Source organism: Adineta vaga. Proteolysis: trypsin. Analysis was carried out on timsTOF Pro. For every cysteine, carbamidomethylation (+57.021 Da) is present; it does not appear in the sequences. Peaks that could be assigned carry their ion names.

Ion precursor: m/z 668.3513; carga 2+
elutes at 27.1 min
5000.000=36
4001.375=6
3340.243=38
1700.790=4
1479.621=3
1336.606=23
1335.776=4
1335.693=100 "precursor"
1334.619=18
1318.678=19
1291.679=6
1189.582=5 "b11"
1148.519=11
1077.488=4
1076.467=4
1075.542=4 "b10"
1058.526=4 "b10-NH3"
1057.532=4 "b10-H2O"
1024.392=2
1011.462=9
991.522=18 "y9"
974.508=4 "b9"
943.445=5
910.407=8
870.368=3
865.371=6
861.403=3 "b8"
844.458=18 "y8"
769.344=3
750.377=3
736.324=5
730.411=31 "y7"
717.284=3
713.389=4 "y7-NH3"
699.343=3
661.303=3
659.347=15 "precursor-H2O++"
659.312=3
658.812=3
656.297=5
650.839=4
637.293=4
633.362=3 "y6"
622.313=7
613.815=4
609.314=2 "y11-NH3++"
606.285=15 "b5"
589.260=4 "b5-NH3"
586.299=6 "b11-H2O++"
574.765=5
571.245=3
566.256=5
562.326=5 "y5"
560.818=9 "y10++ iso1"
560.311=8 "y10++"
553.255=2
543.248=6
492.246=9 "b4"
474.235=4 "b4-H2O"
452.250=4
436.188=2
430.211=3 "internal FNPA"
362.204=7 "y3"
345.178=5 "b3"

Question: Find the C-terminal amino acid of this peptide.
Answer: Lysine, written K.

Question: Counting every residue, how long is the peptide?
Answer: The peptide has 12 residues.

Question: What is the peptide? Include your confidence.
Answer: TDKFNPASLTNK, 0.99